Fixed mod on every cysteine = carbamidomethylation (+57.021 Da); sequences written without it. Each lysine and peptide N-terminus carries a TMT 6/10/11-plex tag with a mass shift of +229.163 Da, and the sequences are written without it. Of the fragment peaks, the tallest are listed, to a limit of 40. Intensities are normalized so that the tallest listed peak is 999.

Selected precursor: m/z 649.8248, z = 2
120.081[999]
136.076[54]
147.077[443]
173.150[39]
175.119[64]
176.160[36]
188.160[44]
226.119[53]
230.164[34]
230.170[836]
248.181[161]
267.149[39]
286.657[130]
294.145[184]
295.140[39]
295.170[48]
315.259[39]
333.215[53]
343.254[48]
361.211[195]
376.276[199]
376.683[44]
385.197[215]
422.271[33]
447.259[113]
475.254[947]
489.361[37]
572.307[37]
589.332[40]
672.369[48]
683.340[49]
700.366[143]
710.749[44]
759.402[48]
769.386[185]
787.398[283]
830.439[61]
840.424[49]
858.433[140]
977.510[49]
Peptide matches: {"MNPQSAFFQ": 0.99}
Modified residues: only the fixed ones
Formula: C56[13C]4H88N13[15N]O16S
Calculated monoisotopic mass: 1297.6328 Da
Precursor error: +1.7 ppm
Cleavages seen: 8 of 8
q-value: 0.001
Protein: Sterol carrier protein 2 (Scp2, P32020)
Location: 512-520
Protein's organism: Mus musculus
Specificity: one end was not made by the enzyme
Residues whose order the peaks leave open: none
Fragment matches: 120.081 is immonium F, 147.077 is y1, 226.119 is internal PQ, 230.170 is tag ion, 294.145 is y2, 333.215 is a1, 361.211 is b1, 447.259 is a2, 475.254 is b2, 572.307 is b3, 672.369 is a4, 683.340 is b4-NH3, 700.366 is b4, 759.402 is a5, 769.386 is b5-H2O, 787.398 is b5, 830.439 is a6, 840.424 is b6-H2O, 858.433 is b6

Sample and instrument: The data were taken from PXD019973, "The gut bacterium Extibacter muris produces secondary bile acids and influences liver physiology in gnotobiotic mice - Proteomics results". Organism: Mus musculus. Peptides were generated by digestion with trypsin. Analysis was carried out on Q Exactive HF.